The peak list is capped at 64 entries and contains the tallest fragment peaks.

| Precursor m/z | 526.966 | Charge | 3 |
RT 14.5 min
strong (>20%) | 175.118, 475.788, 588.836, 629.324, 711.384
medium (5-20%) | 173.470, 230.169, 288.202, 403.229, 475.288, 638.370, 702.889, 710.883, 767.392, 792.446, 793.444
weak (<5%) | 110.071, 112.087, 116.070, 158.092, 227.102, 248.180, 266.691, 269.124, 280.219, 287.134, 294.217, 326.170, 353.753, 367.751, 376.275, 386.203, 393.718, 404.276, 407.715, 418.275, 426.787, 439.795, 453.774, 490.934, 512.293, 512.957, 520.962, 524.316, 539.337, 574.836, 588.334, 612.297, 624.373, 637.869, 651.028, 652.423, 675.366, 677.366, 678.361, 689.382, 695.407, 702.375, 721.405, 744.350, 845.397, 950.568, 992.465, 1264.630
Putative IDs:
#1 (tmt)-K(tmt)FTDPEVQ(deam)R (prob. 0.99)
Modified residues: a TMT 6/10/11-plex tag on the N-terminus, a TMT 6/10/11-plex tag on K1 and deamidation on Q8 | Chemical formula: C65[13C]8H117N15[15N]2O21 | Theoretical neutral mass: 1577.8819 Da | Source protein: Iron-sulfur cluster biogenesis chaperone, mitochondrial (CTHT_0033740, G0S5V3) | Position in protein: 115-123 | Species: Chaetomium thermophilum | Precursor neutral mass: 1577.876 Da | Order taken from the database: none
Fragment matches:
- y1, 175.12
- y3, 403.23
- y5, 629.32
- y6, 744.35
- y7, 845.40
- y8, 992.47
- b1++, 294.22
- b2++, 367.75
- b3++, 418.28
- b4, 950.57
- b4++, 475.79
- b5++, 524.32
- b6++, 588.84
- b7++, 638.37
- b8++, 702.89
- y1-NH3, 158.09
- y2-NH3, 287.13
- y3-NH3, 386.20
- y5-NH3, 612.30
- parent-H2O+++, 520.96
- int(PE), 227.10
- int(PEV), 326.17
- immonium R-NH3, 112.09
- whole tag, 230.17

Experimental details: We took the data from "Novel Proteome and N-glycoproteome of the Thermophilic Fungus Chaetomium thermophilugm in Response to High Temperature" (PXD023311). The sample comes from Thermochaetoides thermophila. Recorded for this sample: strain: CGMCC 3.17990; material: mycelium; medium: CCM medium; time: 3 days growth; temperature: 30, 50 and 55 °C mixed in one TMT set; fraction: 12. Proteolytic enzyme: trypsin. Fragmentation: HCD; instrument: Q Exactive Plus.